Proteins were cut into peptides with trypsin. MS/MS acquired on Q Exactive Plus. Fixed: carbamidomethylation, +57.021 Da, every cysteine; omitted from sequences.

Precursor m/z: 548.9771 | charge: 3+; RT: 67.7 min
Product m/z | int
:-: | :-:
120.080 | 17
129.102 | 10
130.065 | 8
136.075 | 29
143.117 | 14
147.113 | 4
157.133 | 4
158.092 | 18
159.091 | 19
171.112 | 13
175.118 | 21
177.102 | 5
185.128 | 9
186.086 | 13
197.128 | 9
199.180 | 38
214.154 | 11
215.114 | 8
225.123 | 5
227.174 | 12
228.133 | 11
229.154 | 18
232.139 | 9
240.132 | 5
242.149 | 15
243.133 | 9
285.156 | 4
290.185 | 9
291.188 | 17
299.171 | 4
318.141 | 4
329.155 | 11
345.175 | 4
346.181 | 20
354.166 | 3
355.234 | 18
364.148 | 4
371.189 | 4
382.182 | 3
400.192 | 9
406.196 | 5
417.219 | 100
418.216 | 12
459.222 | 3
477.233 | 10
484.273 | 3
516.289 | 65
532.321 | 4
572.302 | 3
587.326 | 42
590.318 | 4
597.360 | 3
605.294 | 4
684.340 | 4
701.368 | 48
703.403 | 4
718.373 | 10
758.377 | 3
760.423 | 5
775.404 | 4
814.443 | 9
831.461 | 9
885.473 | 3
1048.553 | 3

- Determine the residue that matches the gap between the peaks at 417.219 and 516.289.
  The gap comes to 99.070. The residue that fits is valine (V), residue mass 99.068.

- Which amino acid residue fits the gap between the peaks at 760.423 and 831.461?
  With a residue mass of 71.037, alanine (A) matches the gap of 71.038.

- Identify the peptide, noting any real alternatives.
  LLQIEYALNAVANGR (confidence 90%)

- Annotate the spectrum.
  * 136.075 = Y immonium
* 143.117 = internal AV-CO
* 157.133 = internal AL-CO
* 158.092 = y(1)-NH3
* 171.112 = internal AV
* 175.118 = y(1)
* 185.128 = internal AL
* 186.086 = internal NA
* 199.180 = a(2)
* 214.154 = internal LQ-CO
* 215.114 = y(2)-NH3
* 225.123 = internal IE-H2O
* 227.174 = b(2)
* 228.133 = internal LN
* 232.139 = y(2)
* 242.149 = internal LQ
* 243.133 = internal IE
* 285.156 = internal NAV
* 299.171 = internal ALN
* 329.155 = y(3)-NH3
* 346.181 = y(3)
* 355.234 = b(3)
* 364.148 = internal EYA
* 371.189 = internal QIE
* 400.192 = y(4)-NH3
* 406.196 = internal IEY
* 417.219 = y(4)
* 477.233 = internal IEYA
* 484.273 = internal LQIE
* 516.289 = y(5)
* 587.326 = y(6)
* 597.360 = b(5)
* 684.340 = y(7)-NH3
* 701.368 = y(7)
* 760.423 = b(6)
* 814.443 = y(8)
* 831.461 = b(7)
* 1048.553 = y(10)